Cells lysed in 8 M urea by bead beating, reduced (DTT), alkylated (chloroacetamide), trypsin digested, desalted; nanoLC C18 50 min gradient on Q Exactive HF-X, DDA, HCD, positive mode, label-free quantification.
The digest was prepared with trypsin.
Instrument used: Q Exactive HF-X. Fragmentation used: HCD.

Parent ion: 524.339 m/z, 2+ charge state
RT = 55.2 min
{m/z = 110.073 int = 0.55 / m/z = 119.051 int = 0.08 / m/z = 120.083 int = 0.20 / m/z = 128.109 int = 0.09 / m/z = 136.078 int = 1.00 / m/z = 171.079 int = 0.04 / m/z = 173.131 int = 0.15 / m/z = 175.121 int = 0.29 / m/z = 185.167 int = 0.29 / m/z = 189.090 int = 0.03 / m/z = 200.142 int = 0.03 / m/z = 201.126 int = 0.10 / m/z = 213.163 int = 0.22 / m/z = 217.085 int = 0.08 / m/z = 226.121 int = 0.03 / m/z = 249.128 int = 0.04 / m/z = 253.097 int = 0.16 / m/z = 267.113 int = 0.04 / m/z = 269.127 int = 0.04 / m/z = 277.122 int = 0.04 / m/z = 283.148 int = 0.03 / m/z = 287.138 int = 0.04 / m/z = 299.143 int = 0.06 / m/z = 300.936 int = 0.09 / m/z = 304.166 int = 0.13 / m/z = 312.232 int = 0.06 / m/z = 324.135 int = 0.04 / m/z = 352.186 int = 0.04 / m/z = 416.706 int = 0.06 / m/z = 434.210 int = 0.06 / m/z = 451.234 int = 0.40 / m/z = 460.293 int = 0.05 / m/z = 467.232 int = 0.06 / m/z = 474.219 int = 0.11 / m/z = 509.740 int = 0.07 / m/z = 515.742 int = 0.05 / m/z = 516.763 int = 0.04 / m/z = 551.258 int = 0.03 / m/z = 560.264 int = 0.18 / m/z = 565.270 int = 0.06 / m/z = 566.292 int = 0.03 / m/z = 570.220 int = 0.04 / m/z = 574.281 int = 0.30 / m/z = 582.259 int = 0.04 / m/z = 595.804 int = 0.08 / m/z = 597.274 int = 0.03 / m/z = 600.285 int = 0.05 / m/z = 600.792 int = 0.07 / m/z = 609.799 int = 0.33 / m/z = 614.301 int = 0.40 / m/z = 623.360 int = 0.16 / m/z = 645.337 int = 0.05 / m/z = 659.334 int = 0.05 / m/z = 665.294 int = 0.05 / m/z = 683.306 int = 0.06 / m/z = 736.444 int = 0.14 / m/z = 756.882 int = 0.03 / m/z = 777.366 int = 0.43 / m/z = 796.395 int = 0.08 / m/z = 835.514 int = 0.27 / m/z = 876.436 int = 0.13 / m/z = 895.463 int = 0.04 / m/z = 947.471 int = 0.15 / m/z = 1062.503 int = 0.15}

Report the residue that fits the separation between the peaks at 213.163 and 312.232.
Spacing 99.069 -> valine (V), residue mass 99.068.

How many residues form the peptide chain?
Residue count: 9.

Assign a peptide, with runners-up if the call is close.
VIVLYALTR
Reliability: very strong, 99%

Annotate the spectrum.
y1+ 175.121, y4+ 460.293, y5+ 623.360, y6+ 736.444, y7+ 835.514, b2+ 213.163, b3+ 312.232, a2+ 185.167, immonium Y 136.078

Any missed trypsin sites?
None.

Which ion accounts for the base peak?
m/z 136.078 is assigned as immonium Y, that is, the immonium ion of tyrosine.